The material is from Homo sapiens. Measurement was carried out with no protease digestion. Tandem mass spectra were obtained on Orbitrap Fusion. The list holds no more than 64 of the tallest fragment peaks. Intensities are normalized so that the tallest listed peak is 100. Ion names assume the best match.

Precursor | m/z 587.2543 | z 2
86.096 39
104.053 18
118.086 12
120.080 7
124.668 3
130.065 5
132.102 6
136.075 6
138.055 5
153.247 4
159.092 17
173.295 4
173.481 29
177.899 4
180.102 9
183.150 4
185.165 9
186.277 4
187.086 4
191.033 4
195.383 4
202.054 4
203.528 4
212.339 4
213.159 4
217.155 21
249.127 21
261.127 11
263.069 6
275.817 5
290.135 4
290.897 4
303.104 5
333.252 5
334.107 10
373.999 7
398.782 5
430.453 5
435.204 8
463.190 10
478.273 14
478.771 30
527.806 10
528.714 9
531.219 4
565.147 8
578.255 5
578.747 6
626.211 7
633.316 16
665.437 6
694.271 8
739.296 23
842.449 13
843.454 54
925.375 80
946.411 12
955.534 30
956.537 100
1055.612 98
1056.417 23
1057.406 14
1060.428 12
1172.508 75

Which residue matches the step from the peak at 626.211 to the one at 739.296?
The gap amounts to 113.085; the matching residue is leucine or isoleucine (L/I) at residue mass 113.084.

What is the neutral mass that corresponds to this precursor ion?
Neutral mass = 2 × (m/z − 1.00728) = 1172.494 Da.

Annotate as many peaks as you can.
86.096 -> imm(L/I), 104.053 -> imm(M), 118.086 -> y(1), 136.075 -> imm(Y), 159.092 -> imm(W), 249.127 -> y(2), 334.107 -> b(3), 435.204 -> y(3), 626.211 -> b(5), 739.296 -> b(6), 925.375 -> b(7), 1056.417 -> b(8)

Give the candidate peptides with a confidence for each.
AM(ox)DEYLWMV
Posterior probability: 0.99

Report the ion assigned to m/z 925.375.
Peak at m/z 925.375, assigned b(7): the first 7 residues (AMDEYLW), charge 1+.

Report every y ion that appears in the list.
y1, y2 and y3.